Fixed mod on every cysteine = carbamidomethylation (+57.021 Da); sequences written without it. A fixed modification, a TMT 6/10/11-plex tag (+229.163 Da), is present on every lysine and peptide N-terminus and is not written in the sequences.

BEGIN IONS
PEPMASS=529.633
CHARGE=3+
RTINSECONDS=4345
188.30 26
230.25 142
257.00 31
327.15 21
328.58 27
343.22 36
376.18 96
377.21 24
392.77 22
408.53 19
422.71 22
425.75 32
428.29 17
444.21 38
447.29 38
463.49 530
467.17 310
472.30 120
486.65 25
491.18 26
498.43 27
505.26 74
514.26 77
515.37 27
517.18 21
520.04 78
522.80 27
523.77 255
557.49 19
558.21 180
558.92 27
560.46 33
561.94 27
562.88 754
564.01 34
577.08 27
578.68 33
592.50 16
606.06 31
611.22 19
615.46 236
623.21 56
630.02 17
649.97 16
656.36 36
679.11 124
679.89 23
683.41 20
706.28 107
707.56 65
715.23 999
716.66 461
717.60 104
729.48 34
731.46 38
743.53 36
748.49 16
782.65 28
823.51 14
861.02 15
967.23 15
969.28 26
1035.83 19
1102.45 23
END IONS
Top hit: LEAISIMDSK and a sodium ion in place of a proton (+21.982 Da), position not fixed by the fragments, 90%
Protein match: Valine--tRNA ligase (Vars1, Q9Z1Q9)
Peaks accounted for: 376.18 (y1 +K), 463.49 (y2 +S), 731.46 (y4 +MD[Cation:Na]), 422.71 (y5++ +I), 522.80 (y7++ +IS), 558.21 (y8++ +A), 343.22 (b1 +L), 472.30 (b2 +E), 656.36 (b4 +AI), 743.53 (b5 +S), 562.88 (b8++ +IMD[Cation:Na]), 444.21 (a2), 523.77 (p-H2O+++), 377.21 (y1 iso1)

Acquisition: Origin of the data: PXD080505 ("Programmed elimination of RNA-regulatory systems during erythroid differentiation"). The study's record names Homo sapiens and Mus musculus. Sample conditions: material: sorted blood reticulocytes; method: TMT multiplexed, SPS-MS3 with FAIMS; fraction: BPRP fraction 11. The peptides result from digestion with trypsin. Ions fragmented via CID. The fragment scans are low resolution (about ±0.5 m/z).